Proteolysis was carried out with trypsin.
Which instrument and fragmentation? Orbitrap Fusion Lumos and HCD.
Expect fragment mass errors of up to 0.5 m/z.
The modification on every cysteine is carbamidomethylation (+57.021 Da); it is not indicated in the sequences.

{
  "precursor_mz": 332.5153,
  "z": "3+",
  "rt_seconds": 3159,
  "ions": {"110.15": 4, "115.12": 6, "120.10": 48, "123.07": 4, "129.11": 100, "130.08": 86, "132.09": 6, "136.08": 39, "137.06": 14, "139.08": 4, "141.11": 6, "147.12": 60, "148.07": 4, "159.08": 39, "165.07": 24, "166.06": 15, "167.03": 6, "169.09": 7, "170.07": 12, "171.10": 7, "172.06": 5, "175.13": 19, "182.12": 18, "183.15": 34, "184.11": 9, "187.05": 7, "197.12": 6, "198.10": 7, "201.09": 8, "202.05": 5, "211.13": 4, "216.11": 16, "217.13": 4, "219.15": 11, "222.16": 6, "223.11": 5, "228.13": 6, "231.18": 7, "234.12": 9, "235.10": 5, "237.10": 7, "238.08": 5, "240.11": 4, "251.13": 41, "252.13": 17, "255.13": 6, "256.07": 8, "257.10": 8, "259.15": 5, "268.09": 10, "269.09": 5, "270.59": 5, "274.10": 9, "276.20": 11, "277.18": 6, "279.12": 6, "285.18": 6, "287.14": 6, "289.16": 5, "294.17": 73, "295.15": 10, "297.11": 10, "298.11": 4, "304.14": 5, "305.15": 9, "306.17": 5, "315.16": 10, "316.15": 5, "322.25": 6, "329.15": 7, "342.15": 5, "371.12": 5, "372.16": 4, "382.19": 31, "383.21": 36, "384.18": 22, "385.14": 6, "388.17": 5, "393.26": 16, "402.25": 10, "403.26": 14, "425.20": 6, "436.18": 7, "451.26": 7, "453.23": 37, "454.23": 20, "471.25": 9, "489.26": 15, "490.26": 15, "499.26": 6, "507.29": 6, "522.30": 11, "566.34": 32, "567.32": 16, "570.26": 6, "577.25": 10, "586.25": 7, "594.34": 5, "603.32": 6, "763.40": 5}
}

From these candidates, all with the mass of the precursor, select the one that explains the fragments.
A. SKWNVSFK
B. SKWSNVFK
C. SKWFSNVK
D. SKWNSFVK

B; SKWSNVFK. b and y ions matched in the spectrum: 8 for A, 13 for B, 7 for C and 10 for D.

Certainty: high, 99%
Fragment ions: 129.11: y1-H2O, 294.17: y2, 147.12: y1, 120.10: Imm-F, 159.08: Imm-W, 216.11: b2, 393.26: y3, 489.26: b4, 276.20: y2-H2O, 402.25: b3, 471.25: b4-H2O, 198.10: b2-H2O, 603.32: b5, 507.29: y4, 594.34: y5